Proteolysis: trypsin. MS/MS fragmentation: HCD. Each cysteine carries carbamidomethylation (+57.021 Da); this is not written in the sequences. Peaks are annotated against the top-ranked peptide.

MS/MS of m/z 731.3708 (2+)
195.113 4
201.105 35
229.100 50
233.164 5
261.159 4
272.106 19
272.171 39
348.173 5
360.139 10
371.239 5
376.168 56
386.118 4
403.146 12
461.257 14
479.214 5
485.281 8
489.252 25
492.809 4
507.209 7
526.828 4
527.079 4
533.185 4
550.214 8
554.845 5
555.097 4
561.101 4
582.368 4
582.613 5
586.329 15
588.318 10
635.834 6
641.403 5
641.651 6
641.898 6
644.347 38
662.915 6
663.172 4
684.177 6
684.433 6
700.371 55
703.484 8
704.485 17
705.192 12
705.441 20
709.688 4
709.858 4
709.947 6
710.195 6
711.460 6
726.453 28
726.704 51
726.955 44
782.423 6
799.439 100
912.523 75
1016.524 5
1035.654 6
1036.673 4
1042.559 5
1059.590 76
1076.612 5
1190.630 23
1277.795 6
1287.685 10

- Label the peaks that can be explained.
  y2 = 272.171, y3 = 371.239, y4 = 485.281, y5 = 586.329, y6 = 700.371, y7 = 799.439, y8 = 912.523, y9 = 1059.590, y10 = 1190.630, y11 = 1287.685, y11²⁺ = 644.347, b2 = 272.106, b3 = 403.146, b4 = 550.214, y9-NH3 = 1042.559, y11-NH3²⁺ = 635.834, PM-CO internal = 201.105, PM internal = 229.100, FI-CO internal = 233.164, FI internal = 261.159, PMF internal = 376.168, PMFI internal = 489.252, PMFIV internal = 588.318

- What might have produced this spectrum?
  (+43.01)-MPMFIVNTNVPR (confident, 99%)

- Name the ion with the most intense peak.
  Ion y7 is the peak at m/z 799.439: the last 7 residues (VNTNVPR), charge 1+.